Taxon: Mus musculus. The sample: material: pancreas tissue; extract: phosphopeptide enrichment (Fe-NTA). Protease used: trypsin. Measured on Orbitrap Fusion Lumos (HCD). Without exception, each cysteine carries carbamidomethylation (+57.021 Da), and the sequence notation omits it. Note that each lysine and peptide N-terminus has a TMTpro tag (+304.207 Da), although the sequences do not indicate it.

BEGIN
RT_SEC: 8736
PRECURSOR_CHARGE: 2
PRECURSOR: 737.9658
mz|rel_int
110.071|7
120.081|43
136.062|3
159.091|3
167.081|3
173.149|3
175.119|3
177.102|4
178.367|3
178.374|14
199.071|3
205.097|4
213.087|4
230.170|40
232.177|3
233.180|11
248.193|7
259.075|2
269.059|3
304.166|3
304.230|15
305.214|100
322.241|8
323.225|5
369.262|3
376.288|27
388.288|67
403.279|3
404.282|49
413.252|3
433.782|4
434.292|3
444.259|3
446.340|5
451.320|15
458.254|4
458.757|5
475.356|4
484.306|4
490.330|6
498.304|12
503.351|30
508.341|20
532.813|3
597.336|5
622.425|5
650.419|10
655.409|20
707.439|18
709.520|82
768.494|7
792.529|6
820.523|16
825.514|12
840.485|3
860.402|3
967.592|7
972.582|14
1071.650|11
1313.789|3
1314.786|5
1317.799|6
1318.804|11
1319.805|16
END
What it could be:
1) VVFGLFGK | confident
Mods: only the fixed ones | Monoisotopic mass: 1473.9205 Da | Backbone bonds with an ion: 7 of 7 | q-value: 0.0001 | Protein match: Peptidyl-prolyl cis-trans isomerase B (Ppib, P24369) | Residues: 60-67 | Order taken from the database: none
Identified fragments: 120.081 (imm. F), 304.166 (internal VFG), 305.214 (cleaved tag), 376.288 (a1), 404.282 (b1), 434.292 (y1-17), 451.320 (y1), 475.356 (a2), 490.330 (y2-18), 503.351 (b2), 508.341 (y2), 622.425 (a3), 650.419 (b3), 655.409 (y3), 707.439 (b4), 768.494 (y4), 792.529 (a5), 820.523 (b5), 825.514 (y5), 967.592 (b6), 972.582 (y6), 1071.650 (y7)